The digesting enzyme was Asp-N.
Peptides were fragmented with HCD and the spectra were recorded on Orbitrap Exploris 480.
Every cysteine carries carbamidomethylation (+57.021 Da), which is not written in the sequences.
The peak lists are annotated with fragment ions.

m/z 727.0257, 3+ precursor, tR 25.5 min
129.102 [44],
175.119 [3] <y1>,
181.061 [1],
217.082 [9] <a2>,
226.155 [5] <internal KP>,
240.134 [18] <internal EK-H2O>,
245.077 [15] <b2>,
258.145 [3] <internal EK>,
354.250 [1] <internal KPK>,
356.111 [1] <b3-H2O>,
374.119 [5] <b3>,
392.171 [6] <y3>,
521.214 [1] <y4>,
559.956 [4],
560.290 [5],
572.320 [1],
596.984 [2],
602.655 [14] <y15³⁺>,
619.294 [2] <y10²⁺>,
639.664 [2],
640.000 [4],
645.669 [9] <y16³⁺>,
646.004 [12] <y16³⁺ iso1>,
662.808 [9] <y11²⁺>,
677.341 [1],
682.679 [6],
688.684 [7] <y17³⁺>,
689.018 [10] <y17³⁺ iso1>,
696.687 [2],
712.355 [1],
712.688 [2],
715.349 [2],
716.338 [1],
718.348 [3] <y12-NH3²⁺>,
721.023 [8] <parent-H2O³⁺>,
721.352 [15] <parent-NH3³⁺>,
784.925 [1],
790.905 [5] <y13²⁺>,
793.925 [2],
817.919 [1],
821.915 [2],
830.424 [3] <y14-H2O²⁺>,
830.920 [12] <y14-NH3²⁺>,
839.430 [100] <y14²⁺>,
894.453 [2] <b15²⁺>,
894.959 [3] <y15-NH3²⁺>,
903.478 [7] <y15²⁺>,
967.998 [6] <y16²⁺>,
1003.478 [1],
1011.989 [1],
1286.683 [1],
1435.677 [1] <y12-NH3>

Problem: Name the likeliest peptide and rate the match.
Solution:
1. DEEKPKKSSLCRTVEGCR - 99%